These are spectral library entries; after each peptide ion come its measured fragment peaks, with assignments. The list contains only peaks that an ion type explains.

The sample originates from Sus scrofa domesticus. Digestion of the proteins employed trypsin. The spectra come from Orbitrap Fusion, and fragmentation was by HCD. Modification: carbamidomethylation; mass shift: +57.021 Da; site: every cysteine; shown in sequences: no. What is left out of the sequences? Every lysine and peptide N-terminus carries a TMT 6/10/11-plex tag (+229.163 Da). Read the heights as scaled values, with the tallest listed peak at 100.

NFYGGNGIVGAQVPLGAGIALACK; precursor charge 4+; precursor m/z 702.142
101.071/12(immonium Q) 136.075/9(immonium Y) 230.170/35(whole tag) 257.124/15(internal GAQ) 268.165/13(internal PLG) 339.202/8(internal PLGA) 344.212/8(b1) 356.191/15(internal VGAQ)
376.275/51(y1) 396.224/16(internal AQVP) 491.281/16(b2) 509.308/9(internal PLGAGI) 536.306/69(y2) 607.343/68(y3) 654.344/20(b3) 711.366/16(b4)
720.426/32(y4) 768.386/16(b5) 791.463/39(y5) 882.429/18(b6) 939.450/100(b7) 961.567/14(y7) 1024.539/14(a8) 1052.534/33(b8)
1089.626/10(y9) 1151.600/9(b9) 1299.762/14(y11)
Conf.: 0.99

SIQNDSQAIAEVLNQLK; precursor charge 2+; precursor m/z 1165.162
230.170/100(whole tag) 317.202/16(b1) 376.275/63(y1) 430.286/15(b2) 489.360/20(y2) 558.342/7(b3) 617.417/8(y3) 731.461/10(y4)
787.414/20(b5) 874.445/7(b6) 1002.500/11(b7) 1073.535/9(b8) 1143.697/7(y8) 1156.641/10(p-NH3++) 1186.624/8(b9)
Conf.: 0.99

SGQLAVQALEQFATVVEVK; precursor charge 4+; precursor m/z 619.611
120.080/48(immonium F) 183.112/12(internal TV-H2O) 201.123/15(internal TV) 228.133/11(internal VQ) 229.118/10(internal VE) 230.170/32(whole tag) 240.097/9(internal EQ-H2O) 258.108/9(internal EQ)
376.275/100(y1) 475.343/62(y2) 502.282/66(b3) 586.376/12(y3-H2O) 587.372/15(a4) 604.386/60(y3) 615.366/59(b4) 686.402/95(b5)
703.454/51(y4) 785.470/48(b6) 802.518/10(y5) 903.569/11(y6) 913.526/14(b7) 984.564/21(b8)
Conf.: 0.99